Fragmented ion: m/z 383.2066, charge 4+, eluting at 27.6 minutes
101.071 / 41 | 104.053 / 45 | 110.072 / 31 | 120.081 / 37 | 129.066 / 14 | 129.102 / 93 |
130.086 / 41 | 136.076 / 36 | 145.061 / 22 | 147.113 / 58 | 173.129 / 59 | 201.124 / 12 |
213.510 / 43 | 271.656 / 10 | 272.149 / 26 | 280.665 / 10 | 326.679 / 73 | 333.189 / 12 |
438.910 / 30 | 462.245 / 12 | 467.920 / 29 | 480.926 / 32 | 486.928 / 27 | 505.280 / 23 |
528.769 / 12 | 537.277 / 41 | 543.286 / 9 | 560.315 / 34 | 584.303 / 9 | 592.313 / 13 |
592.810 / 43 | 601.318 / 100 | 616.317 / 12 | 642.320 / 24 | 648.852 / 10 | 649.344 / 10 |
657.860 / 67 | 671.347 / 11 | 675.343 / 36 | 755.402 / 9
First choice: AGSLQRELDQERK (99%)
Molecular formula: C62H108N22O23; Error: +1.0 ppm; Explained intensity: 63%; Backbone bonds with an ion: 7 of 12; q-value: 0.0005; From protein: Tropomyosin 1, alpha (Tpm1, E9Q455); Position in protein: 28-40; Neutral mass: 1528.797 Da; Order taken from the database: Q5-L8, Q10-R12
Peak assignments: a2 (101.071); b2 (129.066); y1-H2O (129.102); y1-NH3 (130.086); internal GS (145.061); y1 (147.113); internal SL-CO (173.129); internal SL (201.124); y4-H2O^2+ (271.656); y4-NH3^2+ (272.149); y4^2+ (280.665); y10^3+ (438.910); y11^3+ (467.920); y12^3+ (486.928); y4-NH3 (543.286); y4 (560.315); y9-H2O^2+ (592.313); y9-NH3^2+ (592.810); y9^2+ (601.318); y10-H2O^2+ (648.852); y10-NH3^2+ (649.344); y10^2+ (657.860); y5 (675.343)

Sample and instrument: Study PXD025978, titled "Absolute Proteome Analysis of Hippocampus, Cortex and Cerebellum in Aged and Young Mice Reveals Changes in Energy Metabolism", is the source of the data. The sample was prepared from Mus musculus. Label-free total protein approach proteomics comparing young (1 month) and aged (22 month) mouse brains. Hippocampus, frontal cortex and cerebellum from five animals per age group were analysed to assess age-related changes in energy metabolism and neurotransmission proteins. Sample conditions: strain: C57BL/10J; extract: SDS lysate, MED FASP LysC and trypsin digest. Digestion of the proteins employed trypsin. Tandem mass spectra were obtained on Q Exactive HF by means of HCD fragmentation.